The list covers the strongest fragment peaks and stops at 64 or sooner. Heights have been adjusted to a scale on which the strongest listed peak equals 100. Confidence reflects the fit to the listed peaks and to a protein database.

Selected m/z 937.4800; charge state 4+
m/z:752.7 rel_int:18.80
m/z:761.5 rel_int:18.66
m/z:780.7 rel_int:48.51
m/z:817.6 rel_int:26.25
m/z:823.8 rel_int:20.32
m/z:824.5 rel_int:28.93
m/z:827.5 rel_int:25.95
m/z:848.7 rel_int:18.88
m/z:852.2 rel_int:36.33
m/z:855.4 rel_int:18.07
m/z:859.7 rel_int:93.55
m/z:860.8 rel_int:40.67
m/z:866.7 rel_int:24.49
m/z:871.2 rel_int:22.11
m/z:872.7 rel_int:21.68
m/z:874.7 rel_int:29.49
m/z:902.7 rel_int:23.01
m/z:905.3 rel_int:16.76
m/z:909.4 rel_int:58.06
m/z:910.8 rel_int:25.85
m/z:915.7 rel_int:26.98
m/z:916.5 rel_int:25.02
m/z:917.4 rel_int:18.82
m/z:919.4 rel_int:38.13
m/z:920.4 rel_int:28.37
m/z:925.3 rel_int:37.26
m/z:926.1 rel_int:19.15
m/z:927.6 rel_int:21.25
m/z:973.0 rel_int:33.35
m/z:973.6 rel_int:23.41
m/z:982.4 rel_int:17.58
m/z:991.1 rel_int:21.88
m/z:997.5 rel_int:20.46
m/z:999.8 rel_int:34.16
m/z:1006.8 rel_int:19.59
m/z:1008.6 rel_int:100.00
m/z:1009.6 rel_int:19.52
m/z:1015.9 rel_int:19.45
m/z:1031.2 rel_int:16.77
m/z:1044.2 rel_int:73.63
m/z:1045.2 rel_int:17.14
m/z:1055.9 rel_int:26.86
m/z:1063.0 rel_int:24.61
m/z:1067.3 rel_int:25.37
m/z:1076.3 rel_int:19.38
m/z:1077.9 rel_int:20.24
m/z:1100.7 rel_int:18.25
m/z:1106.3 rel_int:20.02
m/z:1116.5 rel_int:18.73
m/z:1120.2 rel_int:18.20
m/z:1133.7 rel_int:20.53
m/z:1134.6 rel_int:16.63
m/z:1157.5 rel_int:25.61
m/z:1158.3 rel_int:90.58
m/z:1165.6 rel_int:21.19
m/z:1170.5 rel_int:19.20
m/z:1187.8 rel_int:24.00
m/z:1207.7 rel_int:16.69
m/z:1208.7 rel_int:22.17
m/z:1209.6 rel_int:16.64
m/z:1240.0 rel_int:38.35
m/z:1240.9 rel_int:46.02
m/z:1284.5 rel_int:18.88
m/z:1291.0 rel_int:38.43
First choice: GDEVDSLKFTQLVDIAAQVASGMGYLEENKLIHR
Confidence: very likely, 90%
Chemical formula: C164H264N44O54S
Backbone bonds with an ion: 8 of 33
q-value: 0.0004
Observed mass: 3745.891 Da
Order taken from the database: G1-L12, Q18-V19, A20-E27, E28-R34
Fragment annotation: 780.7 is y6 or y13++ | 859.7 is y15++ | 909.4 is y7 | 973.0 is y17++ | 1008.6 is y18++ | 1015.9 is b19++ | 1044.2 is y19++ | 1100.7 is y20++ | 1158.3 is y21++ | 1207.7 is y22++

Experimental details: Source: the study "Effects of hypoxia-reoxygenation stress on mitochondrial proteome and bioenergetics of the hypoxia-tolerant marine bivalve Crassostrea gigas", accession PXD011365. The biological material was derived from Magallana gigas. The sample: material: gill mitochondria; extract: phosphoprotein-enriched mitochondrial proteins. The protease used was trypsin. Low-resolution MS/MS; allow 0.5 m/z on fragment masses.